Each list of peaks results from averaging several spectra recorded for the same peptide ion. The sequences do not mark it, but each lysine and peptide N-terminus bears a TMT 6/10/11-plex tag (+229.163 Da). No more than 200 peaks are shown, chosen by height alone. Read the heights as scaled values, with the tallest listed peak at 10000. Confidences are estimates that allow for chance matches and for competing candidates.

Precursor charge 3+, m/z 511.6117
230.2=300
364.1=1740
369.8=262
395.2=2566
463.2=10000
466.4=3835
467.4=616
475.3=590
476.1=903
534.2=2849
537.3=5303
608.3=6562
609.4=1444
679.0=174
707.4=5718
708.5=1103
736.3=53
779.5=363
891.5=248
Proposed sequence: HQM(+15.99)LAVAAAGYR
Est. probability: 0.99
Alternatives: none
Intensity explained: 89% | Residues the ladder does not order: H1-M3, L4-A5, G10-R12
Matched peaks: 395.2 (y3); 463.2 (b6^2+); 466.4 (y4); 534.2 (b8^2+); 537.3 (y5); 608.3 (y6); 609.4 (y6 M+1); 707.4 (y7); 708.5 (y7 M+1); 891.5 (y9)

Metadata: The material is from Zea mays. Fragmentation was done with CID. Fragment tolerance: 0.5 m/z.